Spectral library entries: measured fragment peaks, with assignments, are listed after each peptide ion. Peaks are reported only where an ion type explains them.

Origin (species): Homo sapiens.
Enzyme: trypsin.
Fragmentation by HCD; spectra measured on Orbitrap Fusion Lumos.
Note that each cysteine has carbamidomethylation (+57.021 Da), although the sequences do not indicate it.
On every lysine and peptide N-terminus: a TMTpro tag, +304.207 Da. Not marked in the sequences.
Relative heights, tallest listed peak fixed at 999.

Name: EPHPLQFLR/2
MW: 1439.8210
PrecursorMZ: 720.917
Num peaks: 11
110.071 133 imm(H)
175.119 292 y_1
305.214 220 cleaved tag
406.262 210 a_1
434.257 999 b_1
503.786 103 b_6^2
504.287 189 y_8^2
640.374 95 a_3
668.369 233 b_3
773.466 256 y_6
1007.577 583 y_8
Reliability: 0.95

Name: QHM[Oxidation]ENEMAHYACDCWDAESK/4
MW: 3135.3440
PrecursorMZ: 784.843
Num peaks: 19
110.071 157 imm(H)
159.092 471 imm(W)
433.273 180 b_1
451.321 435 y_1
538.352 999 y_2
545.252 171 b_6^2
570.333 112 b_2
646.290 126 b_8^2
646.602 129 b_13^3
649.385 109 y_3-H2O
667.395 470 y_3
714.820 190 b_9^2
738.432 355 y_4
796.351 111 b_10^2
831.870 150 b_11^2
853.459 286 y_5
969.398 145 b_13^2
969.900 203 b_13^2 iso1
1291.572 119 b_8
Reliability: 0.95

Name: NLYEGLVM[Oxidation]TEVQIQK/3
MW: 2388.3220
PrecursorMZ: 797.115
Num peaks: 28
136.076 88 imm(Y)
228.134 94 internal VQ
231.079 172 internal M[Oxidation]T-H2O
231.097 85 internal TE
247.111 74 internal VM[Oxidation]
249.090 182 internal M[Oxidation]T
305.214 73 cleaved tag
360.122 82 internal M[Oxidation]TE-H2O
378.132 90 internal M[Oxidation]TE
419.257 86 b_1
451.320 617 y_1
532.342 205 b_2
561.369 67 y_2-H2O
562.352 272 y_2-NH3
579.379 790 y_2
692.463 434 y_3
695.405 229 b_3
803.494 145 y_4-NH3
820.521 357 y_4
824.447 240 b_4
881.469 819 b_5
919.589 186 y_5
966.558 154 a_6
994.553 999 b_6
1048.632 76 y_6
1093.620 861 b_7
1240.657 140 b_8
1470.746 69 b_10
Reliability: 0.99

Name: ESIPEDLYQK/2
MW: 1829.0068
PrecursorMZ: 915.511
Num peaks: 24
305.214 106 cleaved tag
342.129 62 internal PED
406.262 50 a_1
434.257 264 b_1
451.320 320 y_1
503.279 52 b_2-H2O
521.289 493 b_2
562.353 53 y_2-NH3
579.379 220 y_2
606.379 280 a_3
616.363 138 b_3-H2O
634.374 629 b_3
742.443 203 y_3
855.527 274 y_4
860.469 75 b_5
906.506 67 p-H2O^2
970.554 102 y_5
975.496 327 b_6
1088.580 153 b_7
1196.649 999 y_7
1251.644 126 b_8
1309.733 57 y_8
1379.703 125 b_9
1396.763 131 y_9
Reliability: 0.99